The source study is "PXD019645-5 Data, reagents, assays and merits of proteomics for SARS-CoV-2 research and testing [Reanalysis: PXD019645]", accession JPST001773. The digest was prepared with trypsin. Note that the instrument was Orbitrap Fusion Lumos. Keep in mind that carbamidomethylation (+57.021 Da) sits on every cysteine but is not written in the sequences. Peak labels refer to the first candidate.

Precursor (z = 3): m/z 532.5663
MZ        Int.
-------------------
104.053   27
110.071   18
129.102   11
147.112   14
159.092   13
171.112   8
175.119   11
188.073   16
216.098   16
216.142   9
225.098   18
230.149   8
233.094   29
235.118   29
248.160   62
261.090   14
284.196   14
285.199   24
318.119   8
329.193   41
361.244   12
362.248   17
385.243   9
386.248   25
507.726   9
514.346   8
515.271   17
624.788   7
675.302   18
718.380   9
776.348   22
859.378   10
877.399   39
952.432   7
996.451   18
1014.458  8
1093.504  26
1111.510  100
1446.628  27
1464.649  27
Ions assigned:
  104.053 imm. M
  110.071 imm. H
  159.092 imm. W
  175.119 y1
  225.098 internal SH
  233.094 a2
  235.118 internal HP
  261.090 b2
  329.193 y3
  515.271 y4
  624.788 y10²⁺
  675.302 y5
  776.348 y6
  877.399 y7
  996.451 y8-H2O
  1014.458 y8
  1093.504 y9-H2O
  1111.510 y9
  1446.628 y12-H2O
  1464.649 y12
Match: MESHPHTTCWPGR (prob. 99%)
Calculated mass: 1594.6769 Da
Intensity explained: 63%